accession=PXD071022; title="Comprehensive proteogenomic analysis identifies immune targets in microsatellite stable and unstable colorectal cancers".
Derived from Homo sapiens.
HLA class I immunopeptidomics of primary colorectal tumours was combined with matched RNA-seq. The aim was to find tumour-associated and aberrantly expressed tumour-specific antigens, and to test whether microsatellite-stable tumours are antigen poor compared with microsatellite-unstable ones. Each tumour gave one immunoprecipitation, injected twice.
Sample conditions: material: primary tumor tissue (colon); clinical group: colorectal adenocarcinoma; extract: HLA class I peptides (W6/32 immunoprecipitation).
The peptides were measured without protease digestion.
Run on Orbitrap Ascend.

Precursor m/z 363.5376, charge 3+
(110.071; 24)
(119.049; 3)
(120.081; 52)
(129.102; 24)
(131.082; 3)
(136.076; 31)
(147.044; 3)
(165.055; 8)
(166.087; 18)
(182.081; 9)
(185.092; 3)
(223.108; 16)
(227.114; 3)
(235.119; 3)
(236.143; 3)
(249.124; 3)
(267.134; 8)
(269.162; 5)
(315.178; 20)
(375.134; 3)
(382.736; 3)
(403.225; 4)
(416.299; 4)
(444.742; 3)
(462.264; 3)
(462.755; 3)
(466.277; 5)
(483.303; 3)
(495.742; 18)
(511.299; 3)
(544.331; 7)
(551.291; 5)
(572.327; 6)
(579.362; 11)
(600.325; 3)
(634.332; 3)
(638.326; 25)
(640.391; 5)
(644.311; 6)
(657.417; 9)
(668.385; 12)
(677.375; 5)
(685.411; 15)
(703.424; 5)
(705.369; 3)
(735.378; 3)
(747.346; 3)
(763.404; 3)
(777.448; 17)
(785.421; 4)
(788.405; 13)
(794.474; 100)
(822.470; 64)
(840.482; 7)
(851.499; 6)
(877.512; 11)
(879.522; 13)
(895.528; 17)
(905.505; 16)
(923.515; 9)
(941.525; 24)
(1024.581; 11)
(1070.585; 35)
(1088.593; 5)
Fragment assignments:
166.09 → y1
267.13 → y2
315.18 → b3
236.14 → b4^2
572.33 → b5
685.41 → b6
822.47 → b7
923.52 → b8
462.26 → b8^2
249.12 → y2-H2O
668.39 → b6-NH3
403.23 → b7-NH3^2
905.51 → b8-H2O
131.08 → a2
544.33 → a5
657.42 → a6
794.47 → a7
895.53 → a8
1088.59 → parent
110.07 → Imm-H
120.08 → Imm-F
Peptide call: SARRTLHTF
Certainty: very strong, 99%
Monoisotopic mass: 1087.5887 Da; Precursor mass error: +2.1 ppm; Backbone bonds with an ion: 6 of 8; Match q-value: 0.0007; Observed mass: 1087.591 Da; Residues whose order the peaks leave open: S1-R3